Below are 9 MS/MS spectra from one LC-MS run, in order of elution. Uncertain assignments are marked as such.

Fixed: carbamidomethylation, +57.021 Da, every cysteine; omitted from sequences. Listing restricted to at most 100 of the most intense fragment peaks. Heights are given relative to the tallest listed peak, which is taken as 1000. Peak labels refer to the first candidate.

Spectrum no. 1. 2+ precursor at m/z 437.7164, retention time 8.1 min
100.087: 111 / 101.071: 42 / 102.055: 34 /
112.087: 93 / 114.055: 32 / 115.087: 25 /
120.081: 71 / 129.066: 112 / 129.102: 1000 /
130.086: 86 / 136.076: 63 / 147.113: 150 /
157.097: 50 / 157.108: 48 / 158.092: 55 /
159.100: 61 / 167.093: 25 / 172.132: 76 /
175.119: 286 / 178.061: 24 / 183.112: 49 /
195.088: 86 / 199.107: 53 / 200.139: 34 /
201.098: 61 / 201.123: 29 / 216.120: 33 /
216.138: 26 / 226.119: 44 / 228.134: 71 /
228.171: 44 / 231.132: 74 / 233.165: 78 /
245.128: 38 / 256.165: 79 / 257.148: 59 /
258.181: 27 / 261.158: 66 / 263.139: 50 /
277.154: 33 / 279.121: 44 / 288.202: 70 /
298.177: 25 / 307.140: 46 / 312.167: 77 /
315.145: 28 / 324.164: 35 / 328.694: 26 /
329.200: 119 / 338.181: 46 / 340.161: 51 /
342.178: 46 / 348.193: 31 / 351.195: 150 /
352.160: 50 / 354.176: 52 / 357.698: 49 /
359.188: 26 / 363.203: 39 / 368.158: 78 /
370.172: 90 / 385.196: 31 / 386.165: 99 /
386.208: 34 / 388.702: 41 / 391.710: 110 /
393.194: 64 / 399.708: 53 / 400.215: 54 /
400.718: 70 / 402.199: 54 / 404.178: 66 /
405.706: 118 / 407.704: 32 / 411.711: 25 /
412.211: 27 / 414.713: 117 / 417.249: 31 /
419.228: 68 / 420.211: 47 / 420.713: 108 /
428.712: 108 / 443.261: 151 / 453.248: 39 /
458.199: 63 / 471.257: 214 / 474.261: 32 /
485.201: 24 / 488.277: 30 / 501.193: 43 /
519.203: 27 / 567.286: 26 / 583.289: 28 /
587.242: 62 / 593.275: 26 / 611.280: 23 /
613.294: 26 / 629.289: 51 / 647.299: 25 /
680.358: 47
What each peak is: y1 (175.119) | y2 (288.202) | y3 (417.249) | y5 (647.299) | b2 (157.097) | b3 (228.134) | y1-18 (157.108) | y1-17 (158.092) | y3-17 (400.215) | y5-18 (629.289) | y5-18^2 (315.145) | a2 (129.102) | a3 (200.139) | prec-18^2 (428.712) | E immonium (102.055) | R-17 immonium (112.087)
Candidates:
1) GVADDELR (prob. 50%)

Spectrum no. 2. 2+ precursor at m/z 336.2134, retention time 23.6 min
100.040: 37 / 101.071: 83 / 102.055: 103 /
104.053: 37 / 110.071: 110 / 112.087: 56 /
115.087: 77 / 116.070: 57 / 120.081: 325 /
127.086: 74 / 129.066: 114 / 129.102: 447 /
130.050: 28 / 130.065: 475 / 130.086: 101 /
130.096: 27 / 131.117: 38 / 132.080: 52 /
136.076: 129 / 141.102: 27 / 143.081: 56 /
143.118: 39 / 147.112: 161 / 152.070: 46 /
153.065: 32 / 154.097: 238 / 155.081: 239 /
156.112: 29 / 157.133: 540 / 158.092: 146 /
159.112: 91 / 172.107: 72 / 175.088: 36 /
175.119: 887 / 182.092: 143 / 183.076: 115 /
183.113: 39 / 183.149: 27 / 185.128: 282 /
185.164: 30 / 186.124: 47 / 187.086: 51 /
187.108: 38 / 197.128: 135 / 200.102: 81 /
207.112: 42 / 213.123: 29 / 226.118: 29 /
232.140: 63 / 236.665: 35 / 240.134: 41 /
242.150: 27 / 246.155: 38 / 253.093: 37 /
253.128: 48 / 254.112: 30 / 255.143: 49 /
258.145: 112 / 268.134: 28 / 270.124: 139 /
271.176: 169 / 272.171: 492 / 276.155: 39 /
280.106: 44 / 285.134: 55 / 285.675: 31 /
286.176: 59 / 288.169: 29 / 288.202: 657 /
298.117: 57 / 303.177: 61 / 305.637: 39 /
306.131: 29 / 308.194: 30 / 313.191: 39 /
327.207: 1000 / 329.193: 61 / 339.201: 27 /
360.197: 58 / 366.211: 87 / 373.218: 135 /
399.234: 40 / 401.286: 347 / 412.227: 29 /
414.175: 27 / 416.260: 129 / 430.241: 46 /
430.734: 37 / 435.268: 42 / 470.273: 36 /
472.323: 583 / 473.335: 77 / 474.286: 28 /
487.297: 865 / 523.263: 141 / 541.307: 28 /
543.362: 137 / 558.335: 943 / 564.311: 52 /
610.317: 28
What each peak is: y1 (175.119) | y2 (246.155) | y4 (416.260) | y5 (487.297) | y6 (558.335) | b2 (185.128) | y1-17 (158.092) | y4-17 (399.234) | y5-17 (470.273) | y6-17 (541.307) | a2 (157.133) | int. AAV (242.150) | R-17 immonium (112.087)
Candidates:
1) LAAAVAR (prob. 90%)
Mods: none; Molecular formula: C29H54N10O8; Matched intensity: 30%; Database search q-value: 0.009; Stretches of unproven order: A4-V5

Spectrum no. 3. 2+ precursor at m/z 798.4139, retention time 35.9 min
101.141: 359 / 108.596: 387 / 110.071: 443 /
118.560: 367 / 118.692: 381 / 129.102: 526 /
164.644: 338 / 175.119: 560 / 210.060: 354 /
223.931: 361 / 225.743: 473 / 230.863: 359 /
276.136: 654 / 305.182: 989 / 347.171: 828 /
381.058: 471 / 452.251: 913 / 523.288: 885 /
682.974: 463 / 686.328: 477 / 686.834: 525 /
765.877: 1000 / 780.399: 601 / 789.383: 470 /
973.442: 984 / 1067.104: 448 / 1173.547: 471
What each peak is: no ion series assigned
Candidates: no confident match

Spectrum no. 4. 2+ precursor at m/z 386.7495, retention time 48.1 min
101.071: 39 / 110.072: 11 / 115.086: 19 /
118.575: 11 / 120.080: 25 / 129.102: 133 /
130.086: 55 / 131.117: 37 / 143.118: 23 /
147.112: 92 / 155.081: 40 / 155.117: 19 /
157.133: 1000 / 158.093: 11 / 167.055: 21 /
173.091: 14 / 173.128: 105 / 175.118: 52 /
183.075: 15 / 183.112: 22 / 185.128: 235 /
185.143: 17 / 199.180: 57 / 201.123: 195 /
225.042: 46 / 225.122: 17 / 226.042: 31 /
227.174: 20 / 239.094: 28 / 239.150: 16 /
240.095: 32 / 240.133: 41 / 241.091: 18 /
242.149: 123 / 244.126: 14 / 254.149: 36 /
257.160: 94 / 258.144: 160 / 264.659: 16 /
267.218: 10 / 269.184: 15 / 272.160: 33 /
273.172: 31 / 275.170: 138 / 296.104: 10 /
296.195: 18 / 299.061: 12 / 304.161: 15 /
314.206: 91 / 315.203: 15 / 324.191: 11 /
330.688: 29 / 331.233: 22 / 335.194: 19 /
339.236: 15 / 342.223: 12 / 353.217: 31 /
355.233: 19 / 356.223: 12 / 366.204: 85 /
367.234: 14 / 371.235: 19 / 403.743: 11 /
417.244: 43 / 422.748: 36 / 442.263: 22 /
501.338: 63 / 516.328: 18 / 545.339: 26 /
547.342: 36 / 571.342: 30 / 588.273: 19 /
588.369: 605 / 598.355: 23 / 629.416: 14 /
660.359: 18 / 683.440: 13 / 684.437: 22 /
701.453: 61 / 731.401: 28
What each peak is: y1 (147.112) | y2 (275.170) | y4 (501.338) | y5 (588.369) | y6 (701.453) | b2 (185.128) | b3 (272.160) | y1-18 (129.102) | y1-17 (130.086) | y2-18 (257.160) | y2-17 (258.144) | y5-17 (571.342) | y6-18 (683.440) | y6-18^2 (342.223) | b3-18 (254.149) | b4-18 (367.234) | a2 (157.133) | int. LS-28 (173.128) | int. LS-18 (183.112) | int. IL-28 (199.180) | int. LS (201.123) | int. IL (227.174) | int. LQ (242.149) | int. LSI-18 (296.195) | int. LSI (314.206) | int. ILQ (355.233) | int. SILQ (442.263) | Q immonium (101.071)
Candidates:
1) ALSILQK (prob. 80%)

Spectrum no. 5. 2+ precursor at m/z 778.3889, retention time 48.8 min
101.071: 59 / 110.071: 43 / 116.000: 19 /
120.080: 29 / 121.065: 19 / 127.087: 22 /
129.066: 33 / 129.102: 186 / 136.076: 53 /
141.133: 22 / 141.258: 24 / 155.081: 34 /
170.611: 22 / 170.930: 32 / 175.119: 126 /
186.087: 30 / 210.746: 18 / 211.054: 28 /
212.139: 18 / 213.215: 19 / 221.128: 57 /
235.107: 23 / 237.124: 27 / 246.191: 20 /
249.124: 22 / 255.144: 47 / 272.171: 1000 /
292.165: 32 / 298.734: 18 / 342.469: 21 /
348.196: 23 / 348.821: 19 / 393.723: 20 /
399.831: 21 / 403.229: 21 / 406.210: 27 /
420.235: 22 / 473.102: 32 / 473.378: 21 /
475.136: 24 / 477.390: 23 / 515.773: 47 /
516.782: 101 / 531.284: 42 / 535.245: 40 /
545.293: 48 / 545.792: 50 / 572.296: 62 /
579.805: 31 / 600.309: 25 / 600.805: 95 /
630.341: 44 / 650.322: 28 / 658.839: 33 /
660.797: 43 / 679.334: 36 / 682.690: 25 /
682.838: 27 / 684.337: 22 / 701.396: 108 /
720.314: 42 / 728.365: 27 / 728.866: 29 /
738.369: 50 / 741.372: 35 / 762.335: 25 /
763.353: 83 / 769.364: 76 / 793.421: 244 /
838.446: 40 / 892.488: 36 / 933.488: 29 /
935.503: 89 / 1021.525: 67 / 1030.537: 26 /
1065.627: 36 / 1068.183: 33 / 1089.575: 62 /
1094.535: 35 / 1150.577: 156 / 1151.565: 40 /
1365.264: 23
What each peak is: y1 (175.119) | y7 (793.421) | y8 (892.488) | y9 (1021.525) | y10 (1150.577) | b4 (406.210) | b5 (535.245) | b7 (763.353) | y6-17 (679.334) | y13-17^2 (741.372) | Y immonium (136.076)
Candidates:
1) GGYKEEVPYVASTR (prob. 60%)

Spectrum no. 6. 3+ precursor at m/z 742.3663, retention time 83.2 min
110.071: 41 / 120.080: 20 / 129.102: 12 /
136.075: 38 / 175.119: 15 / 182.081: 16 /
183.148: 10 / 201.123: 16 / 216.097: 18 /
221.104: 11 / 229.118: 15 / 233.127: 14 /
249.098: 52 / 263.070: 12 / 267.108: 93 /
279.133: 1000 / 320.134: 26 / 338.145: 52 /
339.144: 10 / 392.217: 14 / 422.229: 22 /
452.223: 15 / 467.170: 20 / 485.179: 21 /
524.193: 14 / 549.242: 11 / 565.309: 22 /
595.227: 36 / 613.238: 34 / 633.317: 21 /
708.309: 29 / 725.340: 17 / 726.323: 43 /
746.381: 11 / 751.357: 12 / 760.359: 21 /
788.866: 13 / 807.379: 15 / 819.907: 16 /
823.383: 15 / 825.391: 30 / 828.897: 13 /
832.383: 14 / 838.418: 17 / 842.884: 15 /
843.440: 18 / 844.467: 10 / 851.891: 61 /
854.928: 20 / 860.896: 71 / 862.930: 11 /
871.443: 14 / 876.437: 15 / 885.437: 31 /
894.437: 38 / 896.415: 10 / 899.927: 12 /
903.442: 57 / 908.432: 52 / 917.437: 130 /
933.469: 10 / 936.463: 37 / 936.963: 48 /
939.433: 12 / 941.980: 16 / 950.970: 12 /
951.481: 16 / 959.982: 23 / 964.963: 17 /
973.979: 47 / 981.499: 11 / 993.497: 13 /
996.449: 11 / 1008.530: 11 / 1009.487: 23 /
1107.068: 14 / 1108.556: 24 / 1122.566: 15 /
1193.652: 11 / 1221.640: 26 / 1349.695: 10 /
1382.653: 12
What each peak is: no ion series assigned
Candidates: not identified

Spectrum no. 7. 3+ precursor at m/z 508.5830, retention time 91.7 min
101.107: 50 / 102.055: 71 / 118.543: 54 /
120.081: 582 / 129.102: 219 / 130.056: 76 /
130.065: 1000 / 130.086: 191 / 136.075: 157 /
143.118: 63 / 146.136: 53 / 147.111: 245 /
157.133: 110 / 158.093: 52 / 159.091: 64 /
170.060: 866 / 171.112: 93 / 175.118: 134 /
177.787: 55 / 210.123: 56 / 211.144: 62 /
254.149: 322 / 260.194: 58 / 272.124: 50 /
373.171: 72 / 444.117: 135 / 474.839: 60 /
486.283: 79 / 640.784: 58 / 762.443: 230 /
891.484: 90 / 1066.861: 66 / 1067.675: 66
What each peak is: no ion series assigned
Candidates: no peptide assigned

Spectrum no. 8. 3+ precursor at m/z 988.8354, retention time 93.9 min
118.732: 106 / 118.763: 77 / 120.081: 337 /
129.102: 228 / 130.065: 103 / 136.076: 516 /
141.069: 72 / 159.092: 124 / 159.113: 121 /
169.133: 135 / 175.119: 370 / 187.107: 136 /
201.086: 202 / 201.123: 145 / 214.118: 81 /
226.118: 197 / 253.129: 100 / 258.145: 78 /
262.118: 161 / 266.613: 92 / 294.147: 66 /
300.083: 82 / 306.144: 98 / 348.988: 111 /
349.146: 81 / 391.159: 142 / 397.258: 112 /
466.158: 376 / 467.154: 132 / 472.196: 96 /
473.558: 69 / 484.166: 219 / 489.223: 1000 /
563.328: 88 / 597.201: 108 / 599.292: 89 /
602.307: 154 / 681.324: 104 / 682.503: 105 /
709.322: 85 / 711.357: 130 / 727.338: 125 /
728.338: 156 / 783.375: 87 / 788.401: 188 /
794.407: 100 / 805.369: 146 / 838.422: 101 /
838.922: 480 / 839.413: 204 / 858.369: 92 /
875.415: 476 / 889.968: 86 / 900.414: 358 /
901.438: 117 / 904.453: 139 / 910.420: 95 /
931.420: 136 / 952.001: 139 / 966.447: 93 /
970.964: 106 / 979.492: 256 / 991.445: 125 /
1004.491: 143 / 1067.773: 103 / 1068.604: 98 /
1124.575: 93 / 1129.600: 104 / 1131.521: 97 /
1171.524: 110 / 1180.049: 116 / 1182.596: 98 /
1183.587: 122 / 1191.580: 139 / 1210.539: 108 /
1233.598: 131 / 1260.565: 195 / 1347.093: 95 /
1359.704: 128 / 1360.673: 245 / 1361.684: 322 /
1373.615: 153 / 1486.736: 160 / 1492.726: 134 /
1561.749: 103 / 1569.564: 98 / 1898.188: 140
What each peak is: no ion series assigned
Candidates: none found

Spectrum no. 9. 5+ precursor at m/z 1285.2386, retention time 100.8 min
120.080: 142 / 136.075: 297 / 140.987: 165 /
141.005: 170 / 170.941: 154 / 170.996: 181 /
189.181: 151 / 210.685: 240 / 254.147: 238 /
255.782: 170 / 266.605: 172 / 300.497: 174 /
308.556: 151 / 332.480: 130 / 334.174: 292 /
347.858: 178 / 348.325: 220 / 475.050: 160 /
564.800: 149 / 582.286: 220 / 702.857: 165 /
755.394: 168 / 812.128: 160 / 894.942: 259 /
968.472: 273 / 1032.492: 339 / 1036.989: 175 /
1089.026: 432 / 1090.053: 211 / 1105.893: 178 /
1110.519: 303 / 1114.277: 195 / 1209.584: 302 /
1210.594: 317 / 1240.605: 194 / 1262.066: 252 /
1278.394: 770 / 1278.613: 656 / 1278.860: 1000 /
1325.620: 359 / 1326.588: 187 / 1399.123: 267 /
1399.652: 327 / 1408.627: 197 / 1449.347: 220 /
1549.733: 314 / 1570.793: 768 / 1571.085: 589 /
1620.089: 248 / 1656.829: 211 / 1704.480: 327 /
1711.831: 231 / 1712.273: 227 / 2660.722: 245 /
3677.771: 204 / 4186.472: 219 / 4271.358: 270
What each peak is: no ion series assigned
Candidates: unknown

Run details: Source organism: Marchantia polymorpha. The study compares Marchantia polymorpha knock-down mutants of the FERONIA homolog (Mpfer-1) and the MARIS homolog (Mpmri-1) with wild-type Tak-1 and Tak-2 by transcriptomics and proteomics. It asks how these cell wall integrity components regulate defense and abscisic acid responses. The sample: run type: fraction series; material: thallus with rhizoids; pooled conditions: Tak-1, Tak-2, Mpfer-1, Mpmri-1; extract: strong cation exchange fractionation; fraction: SCX fraction 8. Cleavage enzyme: trypsin. The spectra come from Q Exactive Plus, and fragmentation was by HCD.